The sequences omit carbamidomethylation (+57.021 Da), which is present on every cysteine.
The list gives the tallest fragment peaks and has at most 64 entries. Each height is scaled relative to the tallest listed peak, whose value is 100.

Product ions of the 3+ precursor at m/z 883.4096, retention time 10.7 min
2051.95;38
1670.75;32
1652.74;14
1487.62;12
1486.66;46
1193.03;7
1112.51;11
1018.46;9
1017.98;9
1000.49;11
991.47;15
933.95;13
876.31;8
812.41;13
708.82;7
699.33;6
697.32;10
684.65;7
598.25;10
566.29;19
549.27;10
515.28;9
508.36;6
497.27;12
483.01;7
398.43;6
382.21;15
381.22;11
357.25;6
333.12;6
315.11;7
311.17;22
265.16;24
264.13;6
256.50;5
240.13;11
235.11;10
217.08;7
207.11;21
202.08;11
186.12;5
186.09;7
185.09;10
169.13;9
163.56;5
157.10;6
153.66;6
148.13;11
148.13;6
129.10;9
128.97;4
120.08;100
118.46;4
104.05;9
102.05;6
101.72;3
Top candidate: KEKEPAEGNESSEAPSPVNAMNSFV [90%]
Monoisotopic mass: 2647.2072 Da
Bonds covered: 8 of 24
Observed mass: 2647.207 Da
Stretches of unproven order: K1-E4, P5-E7, G8-E10, S11-A14, P15-S16, P17-V18, N19-A20, M21-S23, F24-V25
Explained peaks: 102.05: imm. E, 104.05: imm. M, 120.08: imm. F, 157.10: int PS-CO, 185.09: int PS, 186.09: int NA, 202.08: int NS, 207.11: int SF-CO, 217.08: int ES, 235.11: int SF, 240.13: b2-H2O, 265.16: y2, 311.17: int PVN, 315.11: int MNS-H2O, 333.12: int MNS, 381.22: int PSPV, 382.21: int PVNA, 497.27: b4-H2O, 515.28: b4, 566.29: int PSPVNA, 598.25: int PAEGNE, 699.33: b13-H2O^2, 812.41: b7, 933.95: b18^2, 1017.98: b20-NH3^2, 1112.51: b10, 1486.66: b14, 1652.74: b16-H2O, 1670.75: b16, 2051.95: b20

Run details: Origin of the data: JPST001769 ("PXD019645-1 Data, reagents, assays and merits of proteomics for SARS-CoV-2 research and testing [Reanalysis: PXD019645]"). Proteins were digested with trypsin. Acquisition instrument: Orbitrap Fusion Lumos.